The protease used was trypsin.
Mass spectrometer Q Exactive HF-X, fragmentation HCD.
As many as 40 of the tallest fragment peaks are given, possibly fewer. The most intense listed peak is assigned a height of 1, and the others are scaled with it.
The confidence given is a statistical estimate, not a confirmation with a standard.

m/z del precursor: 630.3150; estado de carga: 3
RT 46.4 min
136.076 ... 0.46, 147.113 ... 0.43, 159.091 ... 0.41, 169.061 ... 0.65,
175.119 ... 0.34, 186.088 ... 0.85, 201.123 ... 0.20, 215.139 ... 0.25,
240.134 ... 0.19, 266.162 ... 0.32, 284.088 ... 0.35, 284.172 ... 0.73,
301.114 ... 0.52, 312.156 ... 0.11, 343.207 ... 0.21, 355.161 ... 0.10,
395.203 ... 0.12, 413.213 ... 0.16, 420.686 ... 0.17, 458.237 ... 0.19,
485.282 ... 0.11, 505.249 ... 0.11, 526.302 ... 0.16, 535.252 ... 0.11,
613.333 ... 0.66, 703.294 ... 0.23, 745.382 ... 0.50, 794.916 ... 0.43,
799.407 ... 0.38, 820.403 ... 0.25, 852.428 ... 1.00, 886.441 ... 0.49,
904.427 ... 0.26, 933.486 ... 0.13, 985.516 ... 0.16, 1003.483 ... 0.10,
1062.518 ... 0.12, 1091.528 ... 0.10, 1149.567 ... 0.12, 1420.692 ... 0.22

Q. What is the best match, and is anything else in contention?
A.
1. GQDVGRYQVSWSLEHK | 0.99

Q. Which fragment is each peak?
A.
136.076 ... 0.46 imm. Y, 147.113 ... 0.43 y1, 159.091 ... 0.41 imm. W, 169.061 ... 0.65 b2-NH3,
175.119 ... 0.34 unassigned, 186.088 ... 0.85 b2, 201.123 ... 0.20 internal-SL, 215.139 ... 0.25 unassigned,
240.134 ... 0.19 unassigned, 266.162 ... 0.32 y2-H2O, 284.088 ... 0.35 b3-NH3, 284.172 ... 0.73 y2,
301.114 ... 0.52 b3, 312.156 ... 0.11 unassigned, 343.207 ... 0.21 unassigned, 355.161 ... 0.10 unassigned,
395.203 ... 0.12 y3-H2O, 413.213 ... 0.16 y3, 420.686 ... 0.17 unassigned, 458.237 ... 0.19 unassigned,
485.282 ... 0.11 unassigned, 505.249 ... 0.11 internal-GRYQ, 526.302 ... 0.16 y4, 535.252 ... 0.11 unassigned,
613.333 ... 0.66 y5, 703.294 ... 0.23 unassigned, 745.382 ... 0.50 y12(2+), 794.916 ... 0.43 y13(2+),
799.407 ... 0.38 y6, 820.403 ... 0.25 unassigned, 852.428 ... 1.00 y14(2+), 886.441 ... 0.49 y7,
904.427 ... 0.26 b8, 933.486 ... 0.13 unassigned, 985.516 ... 0.16 y8, 1003.483 ... 0.10 unassigned,
1062.518 ... 0.12 unassigned, 1091.528 ... 0.10 unassigned, 1149.567 ... 0.12 unassigned, 1420.692 ... 0.22 unassigned